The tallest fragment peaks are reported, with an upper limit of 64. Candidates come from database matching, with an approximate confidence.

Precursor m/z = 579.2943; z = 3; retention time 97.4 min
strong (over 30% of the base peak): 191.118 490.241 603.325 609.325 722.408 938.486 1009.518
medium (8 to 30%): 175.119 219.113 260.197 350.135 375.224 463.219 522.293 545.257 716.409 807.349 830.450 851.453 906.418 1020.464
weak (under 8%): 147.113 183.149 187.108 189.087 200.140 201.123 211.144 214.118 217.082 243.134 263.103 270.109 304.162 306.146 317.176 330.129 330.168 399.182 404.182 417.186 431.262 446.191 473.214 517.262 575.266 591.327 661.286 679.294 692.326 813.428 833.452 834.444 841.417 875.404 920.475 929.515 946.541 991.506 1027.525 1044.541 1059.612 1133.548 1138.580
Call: SKDDVFDVNLLWER, very strong, 99%
Modified residues: none
Precursor mass error: +1.9 ppm
Backbone bonds with an ion: 10 of 13
Explained peaks: y1 at 175.119, y2 at 304.162, DDV internal at 330.129, b7 2+ at 404.182, b4 at 446.191, y3-NH3 at 473.214, y3 at 490.241, a5 at 517.262, b5 at 545.257, y4 at 603.325, b6 at 692.326, y5 at 716.409, b7 at 807.349, y6-NH3 at 813.428, y6 at 830.450, b8 at 906.418, y7 at 929.515, b9 at 1020.464, y8-NH3 at 1027.525, y8 at 1044.541, b10 at 1133.548
Likely interfering peptide: FASEISFDLK (2+), giving y1 at 147.113, b2 at 219.113, y2 at 260.197, b3 at 306.146, y3 at 375.224, y4 at 522.293, y5 at 609.325, y6 at 722.408, y7 at 851.453, y8 at 938.486, y9 at 1009.518

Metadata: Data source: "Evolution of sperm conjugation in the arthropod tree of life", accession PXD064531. Sample details: organism: Cuerna striata; material: spermatostyles (pooled from several males); extract: SDS-PAGE gel slice, in-gel tryptic digest; fraction: gel slice 4. The digesting enzyme was trypsin. The data come from Orbitrap Fusion Lumos.